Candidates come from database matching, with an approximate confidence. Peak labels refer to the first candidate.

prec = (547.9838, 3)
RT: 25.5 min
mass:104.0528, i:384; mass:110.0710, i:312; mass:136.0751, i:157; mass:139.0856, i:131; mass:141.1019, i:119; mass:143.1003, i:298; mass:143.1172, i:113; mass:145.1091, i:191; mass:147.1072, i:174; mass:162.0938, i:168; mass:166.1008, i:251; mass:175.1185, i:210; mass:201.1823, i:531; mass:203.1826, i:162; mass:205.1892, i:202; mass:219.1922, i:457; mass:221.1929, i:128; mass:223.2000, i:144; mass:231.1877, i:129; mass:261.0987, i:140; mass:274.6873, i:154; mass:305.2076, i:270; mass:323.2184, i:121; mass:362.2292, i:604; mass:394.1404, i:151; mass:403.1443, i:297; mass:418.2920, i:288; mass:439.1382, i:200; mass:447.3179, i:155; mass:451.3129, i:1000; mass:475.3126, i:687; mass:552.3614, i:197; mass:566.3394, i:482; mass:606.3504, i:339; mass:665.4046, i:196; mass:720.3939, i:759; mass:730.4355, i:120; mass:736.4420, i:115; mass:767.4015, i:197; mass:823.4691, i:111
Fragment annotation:
451.3129 y1
566.3394 y2
665.4046 y3
736.4420 y4
823.4691 y5
362.2292 b1
475.3126 b2
606.3504 b3
720.3939 b4
447.3179 a2
104.0528 imm M
305.2076 tag ion
Candidate: [+304.2054]-GIMNVSAVDK[+304.2054] [99%]
Modified residues: an iTRAQ 8-plex tag on the N-terminus and an iTRAQ 8-plex tag on K10; Molecular formula: C57[13C]14H124N18[15N]2O21S; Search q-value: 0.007; Precursor neutral mass: 1640.930 Da; Specificity: one end was not made by the enzyme; Residues the ladder does not order: none

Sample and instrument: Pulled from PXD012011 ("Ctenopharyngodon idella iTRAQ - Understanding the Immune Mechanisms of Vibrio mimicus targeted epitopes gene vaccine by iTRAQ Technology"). The origin of the sample is Ctenopharyngodon idella. The protein sample was treated with trypsin for digestion. The mass spectrometer was Q Exactive.